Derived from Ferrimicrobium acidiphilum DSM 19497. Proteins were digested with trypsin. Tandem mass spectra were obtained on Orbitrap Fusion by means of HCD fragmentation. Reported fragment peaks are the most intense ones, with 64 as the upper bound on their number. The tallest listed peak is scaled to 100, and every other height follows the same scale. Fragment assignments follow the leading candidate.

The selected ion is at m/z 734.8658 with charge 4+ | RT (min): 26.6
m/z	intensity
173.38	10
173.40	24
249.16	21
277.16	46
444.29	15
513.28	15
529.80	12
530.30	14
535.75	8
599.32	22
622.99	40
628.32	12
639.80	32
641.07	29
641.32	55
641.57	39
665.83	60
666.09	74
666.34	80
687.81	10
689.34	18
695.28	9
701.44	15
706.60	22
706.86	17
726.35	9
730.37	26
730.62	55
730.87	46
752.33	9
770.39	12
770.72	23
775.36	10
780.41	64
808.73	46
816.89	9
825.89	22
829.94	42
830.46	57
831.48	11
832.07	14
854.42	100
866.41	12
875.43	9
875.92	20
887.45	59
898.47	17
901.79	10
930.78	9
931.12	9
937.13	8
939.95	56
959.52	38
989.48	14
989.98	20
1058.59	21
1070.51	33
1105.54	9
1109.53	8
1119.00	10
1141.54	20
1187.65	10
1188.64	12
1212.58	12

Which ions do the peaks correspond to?
249.16 (a(2)); 277.16 (b(2)); 444.29 (y(4)); 513.28 (b(4)); 529.80 (y(9)²⁺); 530.30 (y(9)²⁺ isotope); 535.75 (b(9)²⁺); 599.32 (y(16)³⁺); 622.99 (y(17)³⁺); 628.32 (b(5)); 639.80 (b(11)²⁺); 641.07 (y(23)⁴⁺); 641.32 (y(23)⁴⁺ isotope); 641.57 (y(23)⁴⁺ 2nd isotope); 665.83 (y(24)⁴⁺); 666.09 (y(24)⁴⁺ isotope); 666.34 (y(24)⁴⁺ 2nd isotope); 689.34 (b(12)²⁺); 701.44 (y(6)); 706.60 (y(25)⁴⁺); 706.86 (y(25)⁴⁺ isotope); 730.37 (precursor-H2O⁴⁺); 730.62 (precursor-NH3⁴⁺); 730.87 (precursor-NH3⁴⁺ isotope); 770.39 (y(21)³⁺); 770.72 (y(21)³⁺ isotope); 775.36 (b(14)²⁺); 780.41 (y(14)²⁺); 808.73 (y(22)³⁺); 816.89 (b(15)-H2O²⁺); 825.89 (b(15)²⁺); 829.94 (y(15)²⁺); 854.42 (y(23)³⁺); 866.41 (b(16)-H2O²⁺); 875.43 (b(16)²⁺); 887.45 (y(24)³⁺); 898.47 (y(16)²⁺); 901.79 (b(24)³⁺); 930.78 (b(25)³⁺); 939.95 (b(17)²⁺); 959.52 (y(8)); 989.48 (b(18)²⁺); 989.98 (b(18)²⁺ isotope); 1058.59 (y(9)); 1070.51 (b(9)); 1105.54 (y(20)²⁺); 1109.53 (b(20)-H2O²⁺); 1141.54 (b(10)); 1187.65 (y(10)); 1188.64 (y(10) isotope); 1212.58 (y(22)²⁺)

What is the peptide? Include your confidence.
LYVHDVNNDAHVGDTVEVEETRPLSK
P(correct): 99%
Other candidates: none